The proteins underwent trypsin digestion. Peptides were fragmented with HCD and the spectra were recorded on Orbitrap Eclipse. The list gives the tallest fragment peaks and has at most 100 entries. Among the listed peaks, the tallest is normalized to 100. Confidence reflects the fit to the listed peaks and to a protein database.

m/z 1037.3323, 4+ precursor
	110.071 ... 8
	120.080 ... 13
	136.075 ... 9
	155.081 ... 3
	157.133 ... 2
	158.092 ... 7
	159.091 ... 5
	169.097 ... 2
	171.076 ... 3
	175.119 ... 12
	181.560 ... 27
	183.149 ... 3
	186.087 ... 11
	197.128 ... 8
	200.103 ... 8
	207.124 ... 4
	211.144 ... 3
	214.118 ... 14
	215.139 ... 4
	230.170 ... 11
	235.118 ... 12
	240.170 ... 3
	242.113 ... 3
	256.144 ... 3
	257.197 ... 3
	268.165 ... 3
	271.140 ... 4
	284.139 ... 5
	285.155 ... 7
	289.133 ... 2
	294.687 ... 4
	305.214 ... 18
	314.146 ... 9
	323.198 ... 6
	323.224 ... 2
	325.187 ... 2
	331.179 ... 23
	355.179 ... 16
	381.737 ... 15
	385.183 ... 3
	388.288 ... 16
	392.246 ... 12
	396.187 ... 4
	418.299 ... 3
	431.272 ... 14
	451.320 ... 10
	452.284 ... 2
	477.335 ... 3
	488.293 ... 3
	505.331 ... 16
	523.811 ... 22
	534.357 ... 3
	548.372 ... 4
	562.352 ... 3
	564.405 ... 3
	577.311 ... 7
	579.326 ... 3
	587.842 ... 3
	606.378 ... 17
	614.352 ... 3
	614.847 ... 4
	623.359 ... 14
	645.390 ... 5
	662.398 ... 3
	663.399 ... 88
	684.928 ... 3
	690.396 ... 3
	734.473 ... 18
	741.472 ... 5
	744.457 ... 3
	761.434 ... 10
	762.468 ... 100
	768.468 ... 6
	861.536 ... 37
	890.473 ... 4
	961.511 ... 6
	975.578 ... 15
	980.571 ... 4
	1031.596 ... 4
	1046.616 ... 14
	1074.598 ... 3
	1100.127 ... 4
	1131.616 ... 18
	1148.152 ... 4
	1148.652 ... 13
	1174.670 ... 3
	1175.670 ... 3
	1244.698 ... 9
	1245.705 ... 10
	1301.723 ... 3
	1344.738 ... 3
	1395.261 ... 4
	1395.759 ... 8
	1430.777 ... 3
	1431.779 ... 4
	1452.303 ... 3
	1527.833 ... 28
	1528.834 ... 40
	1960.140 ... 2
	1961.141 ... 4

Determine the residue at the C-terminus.
Residue: arginine (R).

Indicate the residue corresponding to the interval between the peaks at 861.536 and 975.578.
For a gap of 114.042, the match is asparagine (N), with residue mass 114.043.

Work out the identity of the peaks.
- y1 +R, 175.119
- y5, 577.311
- y6 +L, 690.396
- y7 +A, 761.434
- y8 +E, 890.473
- y9 +A, 961.511
- y10 +L, 1074.598
- y11 +G, 1131.616
- y12 +I, 1244.698
- y13 +W, 1430.777
- y14 +P, 1527.833
- y15 +K[+304.2071], 1960.140
- y15²⁺, 980.571
- y18²⁺ +PHT, 1148.152
- b1 +[+304.2071]-S, 392.246
- b2 +L, 505.331
- b3 +T, 606.378
- b4 +G, 663.399
- b5 +V, 762.468
- b6 +V, 861.536
- b7 +N, 975.578
- b8 +A, 1046.616
- b9 +Q, 1174.670
- b10 +A, 1245.705
- y1-NH3, 158.092
- y2-NH3, 289.133
- b4-H2O, 645.390
- b5-H2O, 744.457
- b20-NH3²⁺, 1301.723
- a2, 477.335
- a5, 734.473
- internal-NA, 186.087
- internal-LT-H2O, 197.128
- internal-AQ, 200.103
- internal-PH-CO, 207.124
- internal-VN, 214.118
- internal-LT, 215.139
- internal-PH, 235.118
- internal-PW-CO, 256.144
- internal-AQA, 271.140
- internal-PW, 284.139
- internal-VNA, 285.155
- internal-NAQ, 314.146
- internal-NAQA, 385.183
- internal-TK[+304.2071], 534.357
- internal-PHTK[+304.2071], 768.468
- H immonium, 110.071
- F immonium, 120.080
- W immonium, 159.091
- whole tag, 305.214
- b9 isotope, 1175.670
- y13 isotope, 1431.779
- y14 isotope, 1528.834
- y15 isotope, 1961.141

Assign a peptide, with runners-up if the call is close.
[+304.2071]-SLTGVVNAQALTSAFSPHTK[+304.2071]PWIGLAEALGTLMR
Probability: 0.99
Also possible: nothing close

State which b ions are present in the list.
b1, b2, b3, b4, b5, b6, b7, b8, b9 and b10.

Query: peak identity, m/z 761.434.
Ion: y7. m/z: 761.434. Corresponds to the last 7 residues (ALGTLMR), charge 1+.

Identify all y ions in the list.
y1, y5, y6, y7, y8, y9, y10, y11, y12, y13, y14, y15 and y18.